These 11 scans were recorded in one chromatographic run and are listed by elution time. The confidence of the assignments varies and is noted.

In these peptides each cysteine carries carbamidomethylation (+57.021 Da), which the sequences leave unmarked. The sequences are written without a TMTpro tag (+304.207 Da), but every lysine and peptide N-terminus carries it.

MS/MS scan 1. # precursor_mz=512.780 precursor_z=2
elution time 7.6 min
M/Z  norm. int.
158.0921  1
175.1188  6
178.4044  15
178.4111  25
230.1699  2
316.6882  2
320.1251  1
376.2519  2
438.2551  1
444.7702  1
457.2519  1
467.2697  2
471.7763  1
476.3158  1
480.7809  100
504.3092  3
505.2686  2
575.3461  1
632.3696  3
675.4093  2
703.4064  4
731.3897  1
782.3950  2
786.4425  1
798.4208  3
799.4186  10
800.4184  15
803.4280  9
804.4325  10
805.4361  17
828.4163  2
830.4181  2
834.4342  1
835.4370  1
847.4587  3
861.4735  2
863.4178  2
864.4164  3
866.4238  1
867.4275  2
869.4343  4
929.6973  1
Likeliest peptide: AQAGAM[+15.9949]R, 85% / something else, 15%
Protein match: HAUS augmin-like complex subunit 5 (HAUS5, O94927)
Residues the ladder does not order: none
Matched peaks: 158.0921: y1-NH3 | 175.1188: y1 | 376.2519: b1 | 457.2519: y5-CH4SO | 476.3158: a2 | 480.7809: precursor-CH4SO²⁺ | 504.3092: b2 | 575.3461: b3 | 632.3696: b4 | 675.4093: a5 | 703.4064: b5 | 786.4425: b6-CH4SO

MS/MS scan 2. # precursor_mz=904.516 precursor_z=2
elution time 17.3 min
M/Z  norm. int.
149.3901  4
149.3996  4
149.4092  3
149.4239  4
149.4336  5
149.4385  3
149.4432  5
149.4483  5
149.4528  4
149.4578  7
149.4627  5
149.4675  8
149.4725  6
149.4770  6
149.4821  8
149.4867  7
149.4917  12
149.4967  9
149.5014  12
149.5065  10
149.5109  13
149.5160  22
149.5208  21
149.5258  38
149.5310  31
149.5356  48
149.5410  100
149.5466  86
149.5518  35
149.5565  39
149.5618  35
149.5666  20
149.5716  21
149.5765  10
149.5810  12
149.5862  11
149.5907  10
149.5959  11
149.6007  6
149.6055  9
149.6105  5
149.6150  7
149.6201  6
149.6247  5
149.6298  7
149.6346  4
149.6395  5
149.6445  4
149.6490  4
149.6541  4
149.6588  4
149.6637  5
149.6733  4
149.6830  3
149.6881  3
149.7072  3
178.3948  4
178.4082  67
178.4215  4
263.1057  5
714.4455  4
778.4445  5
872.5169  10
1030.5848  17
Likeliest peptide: unknown

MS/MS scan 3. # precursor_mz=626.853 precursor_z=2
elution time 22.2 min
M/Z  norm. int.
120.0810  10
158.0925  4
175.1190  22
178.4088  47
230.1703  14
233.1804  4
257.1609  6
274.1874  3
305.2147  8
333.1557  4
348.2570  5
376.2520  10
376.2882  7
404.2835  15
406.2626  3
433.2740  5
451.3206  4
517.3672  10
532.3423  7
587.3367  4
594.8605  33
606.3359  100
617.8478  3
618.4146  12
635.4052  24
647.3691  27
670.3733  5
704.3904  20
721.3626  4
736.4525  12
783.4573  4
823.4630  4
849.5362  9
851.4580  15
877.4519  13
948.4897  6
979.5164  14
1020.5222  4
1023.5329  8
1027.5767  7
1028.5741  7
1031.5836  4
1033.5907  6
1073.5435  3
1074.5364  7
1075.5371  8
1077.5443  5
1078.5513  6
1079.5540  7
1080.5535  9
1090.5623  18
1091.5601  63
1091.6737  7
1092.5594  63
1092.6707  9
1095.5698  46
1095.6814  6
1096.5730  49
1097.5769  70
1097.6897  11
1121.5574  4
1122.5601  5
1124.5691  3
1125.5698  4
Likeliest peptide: AGVDGFQVR, 99%
Protein match: Amino acid transporter heavy chain SLC3A2 (SLC3A2, P08195)
Residues the ladder does not order: none
Matched peaks: 120.0810: F immonium | 158.0925: y1-NH3 | 175.1190: y1 | 257.1609: y2-NH3 | 274.1874: y2 | 305.2147: whole tag | 333.1557: int(GFQ) | 348.2570: a1 | 376.2520: b1 | 433.2740: b2 | 532.3423: b3 | 606.3359: y5 | 617.8478: precursor-H2O²⁺ | 647.3691: b4 | 704.3904: b5 | 721.3626: y6 | 823.4630: a6 | 851.4580: b6 | 877.4519: y8 | 979.5164: b7

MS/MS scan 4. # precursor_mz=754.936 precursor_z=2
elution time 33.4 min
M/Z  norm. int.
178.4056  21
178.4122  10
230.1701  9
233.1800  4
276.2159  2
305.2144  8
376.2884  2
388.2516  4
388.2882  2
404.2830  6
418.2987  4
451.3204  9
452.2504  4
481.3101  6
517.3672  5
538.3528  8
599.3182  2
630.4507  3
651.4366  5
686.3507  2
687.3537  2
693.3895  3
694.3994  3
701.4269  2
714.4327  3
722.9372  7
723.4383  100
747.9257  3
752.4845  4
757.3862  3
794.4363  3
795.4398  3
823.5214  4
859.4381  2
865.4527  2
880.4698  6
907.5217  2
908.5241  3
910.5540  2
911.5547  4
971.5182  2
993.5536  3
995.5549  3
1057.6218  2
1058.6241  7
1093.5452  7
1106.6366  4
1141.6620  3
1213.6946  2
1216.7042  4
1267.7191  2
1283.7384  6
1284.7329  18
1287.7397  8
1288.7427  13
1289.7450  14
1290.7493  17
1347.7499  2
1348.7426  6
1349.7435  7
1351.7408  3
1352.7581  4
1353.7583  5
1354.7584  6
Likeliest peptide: M[+15.9949]FSATLSK, 90%
Residues the ladder does not order: none
Matched peaks: 305.2144: whole tag | 451.3204: y1 | 452.2504: b1 | 538.3528: y2 | 599.3182: b2 | 651.4366: y3 | 686.3507: b3 | 693.3895: b4-CH4SO | 722.9372: precursor-CH4SO²⁺ | 752.4845: y4 | 757.3862: b4 | 794.4363: b5-CH4SO | 795.4398: b5-CH4SO+i | 823.5214: y5 | 907.5217: b6-CH4SO | 910.5540: y6 | 971.5182: b6 | 1057.6218: y7

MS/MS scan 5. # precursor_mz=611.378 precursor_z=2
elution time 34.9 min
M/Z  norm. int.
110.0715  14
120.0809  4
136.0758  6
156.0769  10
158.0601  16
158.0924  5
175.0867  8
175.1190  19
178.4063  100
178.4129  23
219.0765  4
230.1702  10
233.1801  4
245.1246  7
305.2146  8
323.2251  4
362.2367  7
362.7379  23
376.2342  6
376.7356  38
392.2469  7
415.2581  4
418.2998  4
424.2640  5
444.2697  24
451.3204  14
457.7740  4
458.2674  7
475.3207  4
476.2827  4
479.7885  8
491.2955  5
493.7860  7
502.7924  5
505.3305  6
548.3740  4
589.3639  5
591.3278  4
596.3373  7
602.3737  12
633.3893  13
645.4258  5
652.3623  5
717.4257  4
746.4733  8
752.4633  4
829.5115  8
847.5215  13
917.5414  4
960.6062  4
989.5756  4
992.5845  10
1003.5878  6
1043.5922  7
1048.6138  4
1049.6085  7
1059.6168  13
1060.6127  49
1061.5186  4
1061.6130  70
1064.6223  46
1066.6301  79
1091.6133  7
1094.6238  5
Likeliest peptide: SLQLTISR, 90%
Protein match: Inositol polyphosphate 1-phosphatase (INPP1, P49441)
Residues the ladder does not order: none
Matched peaks: 158.0924: y1-NH3 | 175.1190: y1 | 245.1246: y2-NH3 | 305.2146: whole tag | 392.2469: b1 | 458.2674: y4-H2O | 476.2827: y4 | 505.3305: b2 | 589.3639: y5 | 602.3737: precursor-H2O²⁺ | 633.3893: b3 | 717.4257: y6 | 746.4733: b4 | 829.5115: b5-H2O | 847.5215: b5 | 960.6062: b6

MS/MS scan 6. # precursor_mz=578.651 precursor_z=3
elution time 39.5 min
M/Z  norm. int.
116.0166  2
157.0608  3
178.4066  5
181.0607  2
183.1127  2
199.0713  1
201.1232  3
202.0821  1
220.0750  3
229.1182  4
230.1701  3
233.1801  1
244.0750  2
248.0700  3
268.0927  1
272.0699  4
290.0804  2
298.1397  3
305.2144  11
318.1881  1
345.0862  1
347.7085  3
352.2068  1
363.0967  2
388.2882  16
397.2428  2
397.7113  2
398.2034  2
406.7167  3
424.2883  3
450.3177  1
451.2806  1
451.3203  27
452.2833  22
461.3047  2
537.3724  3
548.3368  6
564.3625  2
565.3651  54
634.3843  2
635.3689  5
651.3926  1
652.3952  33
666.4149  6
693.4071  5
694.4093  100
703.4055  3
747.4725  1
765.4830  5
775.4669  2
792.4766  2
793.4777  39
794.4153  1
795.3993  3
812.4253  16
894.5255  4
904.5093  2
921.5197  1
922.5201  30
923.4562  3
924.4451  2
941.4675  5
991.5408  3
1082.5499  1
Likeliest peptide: FIEVECSNK, 99%
Protein match: Cytosolic non-specific dipeptidase (CNDP2, Q96KP4)
Residues the ladder does not order: S7-N8
Matched peaks: 201.1232: int(EV-CO) | 202.0821: int(SN) | 220.0750: int(CS-CO) | 229.1182: int(EV) | 248.0700: int(CS) | 272.0699: int(EC-H2O) | 290.0804: int(EC) | 305.2144: whole tag | 318.1881: y3-NH3²⁺ | 397.7113: y4-H2O²⁺ | 398.2034: y4-NH3²⁺ | 406.7167: y4²⁺ | 424.2883: a1 | 451.3203: y1 | 452.2833: b1 | 537.3724: a2 | 548.3368: y2-NH3 | 565.3651: b2 | 634.3843: y3-H2O | 635.3689: y3-NH3 | 652.3952: y3 | 666.4149: a3 | 694.4093: b3 | 765.4830: a4 | 775.4669: b4-H2O | 793.4777: b4 | 794.4153: y4-H2O | 795.3993: y4-NH3 | 812.4253: y4 | 894.5255: a5 | 904.5093: b5-H2O | 922.5201: b5 | 923.4562: y5-H2O | 924.4451: y5-NH3 | 941.4675: y5 | 1082.5499: b6

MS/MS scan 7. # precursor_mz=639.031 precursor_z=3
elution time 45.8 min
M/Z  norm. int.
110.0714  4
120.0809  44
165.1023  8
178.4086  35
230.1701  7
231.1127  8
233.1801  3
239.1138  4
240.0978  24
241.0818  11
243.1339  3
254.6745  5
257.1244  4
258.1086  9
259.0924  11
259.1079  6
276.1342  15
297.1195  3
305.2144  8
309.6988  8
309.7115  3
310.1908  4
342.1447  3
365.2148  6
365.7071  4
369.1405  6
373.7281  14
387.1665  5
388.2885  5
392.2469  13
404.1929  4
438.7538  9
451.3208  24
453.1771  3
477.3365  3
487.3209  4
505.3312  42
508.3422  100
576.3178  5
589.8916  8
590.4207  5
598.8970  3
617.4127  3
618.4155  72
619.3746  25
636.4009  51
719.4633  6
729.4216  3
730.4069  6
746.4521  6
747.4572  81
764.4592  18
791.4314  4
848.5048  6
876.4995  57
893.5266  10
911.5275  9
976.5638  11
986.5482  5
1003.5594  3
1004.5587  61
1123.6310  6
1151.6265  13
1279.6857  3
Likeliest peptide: SLLEEQFQQGK, 99%
Protein match: Small ribosomal subunit protein eS8 (RPS8, P62241)
Residues the ladder does not order: none
Matched peaks: 120.0809: F immonium | 240.0978: int(EQ-H2O) | 241.0818: int(EE-H2O) | 243.1339: int(LE) | 254.6745: y2²⁺ | 257.1244: int(QQ) | 258.1086: int(EQ) | 259.0924: int(EE) | 276.1342: int(QF) | 305.2144: whole tag | 310.1908: y3-NH3²⁺ | 392.2469: b1 | 404.1929: int(QFQ) | 451.3208: y1 | 477.3365: a2 | 487.3209: b2-H2O | 505.3312: b2 | 508.3422: y2 | 590.4207: a3 | 618.4155: b3 | 619.3746: y3-NH3 | 636.4009: y3 | 719.4633: a4 | 746.4521: y4-H2O | 747.4572: b4 | 764.4592: y4 | 848.5048: a5 | 876.4995: b5 | 911.5275: y5 | 976.5638: a6 | 986.5482: b6-H2O | 1004.5587: b6 | 1123.6310: a7 | 1151.6265: b7 | 1279.6857: b8

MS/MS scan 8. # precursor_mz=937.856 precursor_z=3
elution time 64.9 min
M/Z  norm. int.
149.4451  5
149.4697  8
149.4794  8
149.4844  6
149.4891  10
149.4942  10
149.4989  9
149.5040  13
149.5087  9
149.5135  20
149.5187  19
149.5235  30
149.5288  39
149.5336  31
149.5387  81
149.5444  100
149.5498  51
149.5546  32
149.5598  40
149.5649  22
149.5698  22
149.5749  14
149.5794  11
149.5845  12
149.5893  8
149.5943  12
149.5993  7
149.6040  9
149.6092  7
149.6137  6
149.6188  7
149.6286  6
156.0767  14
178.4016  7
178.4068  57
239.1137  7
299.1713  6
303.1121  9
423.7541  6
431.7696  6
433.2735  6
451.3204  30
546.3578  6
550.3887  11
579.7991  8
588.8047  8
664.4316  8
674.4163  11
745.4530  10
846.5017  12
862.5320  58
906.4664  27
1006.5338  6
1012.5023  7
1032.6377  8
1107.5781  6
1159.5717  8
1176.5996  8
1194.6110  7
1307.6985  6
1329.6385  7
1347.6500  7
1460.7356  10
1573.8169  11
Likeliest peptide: QLQATCTSLGSSIQGLPTNVK, 99%
Protein match: Perilipin-3 (PLIN3, O60664)
Residues the ladder does not order: G10-Q14, G15-L16, P17-T18
Matched peaks: 431.7696: y5²⁺ | 433.2735: b1 | 451.3204: y1 | 546.3578: b2 | 550.3887: y2 | 664.4316: y3 | 674.4163: b3 | 745.4530: b4 | 846.5017: b5 | 862.5320: y5 | 1006.5338: b6 | 1032.6377: y7 | 1107.5781: b7 | 1176.5996: b8-H2O | 1194.6110: b8 | 1307.6985: b9

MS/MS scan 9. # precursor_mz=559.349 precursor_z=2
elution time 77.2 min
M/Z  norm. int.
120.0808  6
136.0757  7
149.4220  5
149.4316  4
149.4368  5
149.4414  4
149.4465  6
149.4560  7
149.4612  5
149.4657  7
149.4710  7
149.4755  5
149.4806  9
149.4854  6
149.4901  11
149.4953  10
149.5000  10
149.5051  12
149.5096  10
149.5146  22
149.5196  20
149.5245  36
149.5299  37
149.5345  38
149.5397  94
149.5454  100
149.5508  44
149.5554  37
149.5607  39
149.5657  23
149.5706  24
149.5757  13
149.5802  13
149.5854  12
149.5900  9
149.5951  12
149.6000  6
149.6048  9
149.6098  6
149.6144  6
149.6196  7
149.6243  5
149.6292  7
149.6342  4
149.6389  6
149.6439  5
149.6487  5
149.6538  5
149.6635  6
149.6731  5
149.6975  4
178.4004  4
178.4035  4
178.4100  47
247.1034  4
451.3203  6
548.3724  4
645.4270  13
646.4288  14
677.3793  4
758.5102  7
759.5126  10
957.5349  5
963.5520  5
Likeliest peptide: LGLGILNN, 30% / something else, 70%
Matched peaks: 247.1034: y2 | 645.4270: b4 | 758.5102: b5

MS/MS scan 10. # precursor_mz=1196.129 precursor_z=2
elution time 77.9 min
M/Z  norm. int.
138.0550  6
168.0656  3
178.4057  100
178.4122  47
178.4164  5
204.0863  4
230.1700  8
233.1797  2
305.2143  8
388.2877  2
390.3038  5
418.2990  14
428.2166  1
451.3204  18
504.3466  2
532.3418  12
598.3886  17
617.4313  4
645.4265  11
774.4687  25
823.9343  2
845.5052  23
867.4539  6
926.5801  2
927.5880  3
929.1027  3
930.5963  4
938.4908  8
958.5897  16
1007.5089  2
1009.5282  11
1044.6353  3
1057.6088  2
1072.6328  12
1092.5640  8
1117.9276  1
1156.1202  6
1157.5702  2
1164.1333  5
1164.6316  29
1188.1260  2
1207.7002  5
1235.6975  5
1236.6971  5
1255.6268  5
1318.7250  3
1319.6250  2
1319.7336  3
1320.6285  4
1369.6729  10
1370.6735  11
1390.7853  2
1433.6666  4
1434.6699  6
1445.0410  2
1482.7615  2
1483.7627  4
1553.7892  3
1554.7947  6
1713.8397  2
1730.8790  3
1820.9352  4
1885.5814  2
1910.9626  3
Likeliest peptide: LNLEAINYM[+15.9949]AAD[-18.0106]GDFK, 50% / LNLEAINYM[+15.9949]AADGD[-18.0106]FK, 40%
These differ only in where the modification sits.
Protein match: Galectin-1 (LGALS1, P09382)
Matched peaks (top candidate): 305.2143: whole tag | 390.3038: a1 | 418.2990: b1 | 428.2166: int(NLEA) | 451.3204: y1 | 504.3466: a2 | 532.3418: b2 | 598.3886: y2 | 617.4313: a3 | 645.4265: b3 | 774.4687: b4 | 845.5052: b5 | 867.4539: y5 | 930.5963: a6 | 938.4908: y6 | 958.5897: b6 | 1009.5282: y7 | 1044.6353: a7 | 1072.6328: b7 | 1092.5640: y8-CH4SO | 1164.1333: precursor-CH4SO²⁺ | 1207.7002: a8 | 1235.6975: b8 | 1236.6971: b8+i | 1255.6268: y9-CH4SO | 1318.7250: b9-CH4SO | 1319.6250: y9 | 1319.7336: b9-CH4SO+i | 1320.6285: y9+i | 1369.6729: y10-CH4SO | 1370.6735: y10-CH4SO+i | 1433.6666: y10 | 1434.6699: y10+i | 1482.7615: y11-CH4SO | 1553.7892: y12-CH4SO | 1554.7947: y12-CH4SO+i

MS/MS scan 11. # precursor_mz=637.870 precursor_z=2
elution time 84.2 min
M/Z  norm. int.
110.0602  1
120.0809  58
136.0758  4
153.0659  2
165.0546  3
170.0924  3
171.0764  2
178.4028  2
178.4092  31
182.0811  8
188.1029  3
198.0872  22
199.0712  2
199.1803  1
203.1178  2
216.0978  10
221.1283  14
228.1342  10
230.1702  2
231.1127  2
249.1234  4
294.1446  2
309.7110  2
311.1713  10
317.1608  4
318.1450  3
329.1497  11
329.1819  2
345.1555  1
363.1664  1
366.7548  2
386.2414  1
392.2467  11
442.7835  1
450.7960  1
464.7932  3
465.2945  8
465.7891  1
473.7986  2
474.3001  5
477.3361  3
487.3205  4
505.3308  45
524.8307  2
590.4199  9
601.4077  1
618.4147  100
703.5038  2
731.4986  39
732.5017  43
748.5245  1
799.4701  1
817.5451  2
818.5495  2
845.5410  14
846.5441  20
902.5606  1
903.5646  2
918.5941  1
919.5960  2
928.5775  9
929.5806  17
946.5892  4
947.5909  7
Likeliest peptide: SLIINTFY, 99%
Residues the ladder does not order: none
Matched peaks: 120.0809: F immonium | 136.0758: Y immonium | 182.0811: y1 | 188.1029: int(NT-CO) | 198.0872: int(NT-H2O) | 216.0978: int(NT) | 221.1283: int(TF-CO) | 228.1342: int(IN) | 231.1127: int(TF-H2O) | 249.1234: int(TF) | 311.1713: int(INT-H2O) | 329.1497: y2 | 329.1819: int(INT) | 345.1555: int(NTF-H2O) | 363.1664: int(NTF) | 392.2467: b1 | 477.3361: a2 | 487.3205: b2-H2O | 505.3308: b2 | 590.4199: a3 | 618.4147: b3 | 703.5038: a4 | 731.4986: b4 | 817.5451: a5 | 845.5410: b5 | 918.5941: a6 | 928.5775: b6-H2O | 946.5892: b6

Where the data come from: Sample from Homo sapiens. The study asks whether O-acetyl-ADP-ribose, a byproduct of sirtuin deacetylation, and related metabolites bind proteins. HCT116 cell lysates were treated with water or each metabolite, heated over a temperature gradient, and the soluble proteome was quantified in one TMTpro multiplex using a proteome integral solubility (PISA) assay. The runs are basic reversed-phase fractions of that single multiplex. Recorded for this sample: strain: HCT116; material: cell lysate; extract: soluble fraction after 48-58 °C heat gradient; multiplexed treatments: water control, O-acetyl-ADP-ribose, ADP-ribose, nicotinamide, NAD, AMP (1 mM each). Digestion enzyme: trypsin. Acquired on Orbitrap Fusion Lumos with HCD.